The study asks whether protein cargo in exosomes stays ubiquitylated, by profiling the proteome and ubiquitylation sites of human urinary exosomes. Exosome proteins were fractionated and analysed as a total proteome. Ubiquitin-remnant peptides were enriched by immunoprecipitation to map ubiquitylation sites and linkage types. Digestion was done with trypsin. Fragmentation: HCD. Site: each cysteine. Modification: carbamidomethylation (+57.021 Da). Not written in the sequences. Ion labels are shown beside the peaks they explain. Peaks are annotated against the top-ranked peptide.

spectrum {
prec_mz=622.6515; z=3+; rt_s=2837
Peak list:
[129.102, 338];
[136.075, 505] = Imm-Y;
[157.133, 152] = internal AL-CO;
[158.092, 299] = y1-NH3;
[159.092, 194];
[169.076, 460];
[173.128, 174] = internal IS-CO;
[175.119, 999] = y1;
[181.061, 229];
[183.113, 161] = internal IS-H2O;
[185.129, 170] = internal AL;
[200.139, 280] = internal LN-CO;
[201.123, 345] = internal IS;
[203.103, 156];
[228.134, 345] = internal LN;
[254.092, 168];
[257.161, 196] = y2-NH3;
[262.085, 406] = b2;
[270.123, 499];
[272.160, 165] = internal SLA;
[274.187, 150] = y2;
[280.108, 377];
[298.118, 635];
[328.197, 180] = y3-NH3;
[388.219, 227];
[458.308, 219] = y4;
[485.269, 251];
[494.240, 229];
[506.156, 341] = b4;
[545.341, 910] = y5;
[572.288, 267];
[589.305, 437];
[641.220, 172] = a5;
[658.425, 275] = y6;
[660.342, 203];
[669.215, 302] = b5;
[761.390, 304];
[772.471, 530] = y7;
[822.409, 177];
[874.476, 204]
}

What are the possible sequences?
NM(ox)EDYLQALNISLAVR
Confidence in the match: almost certain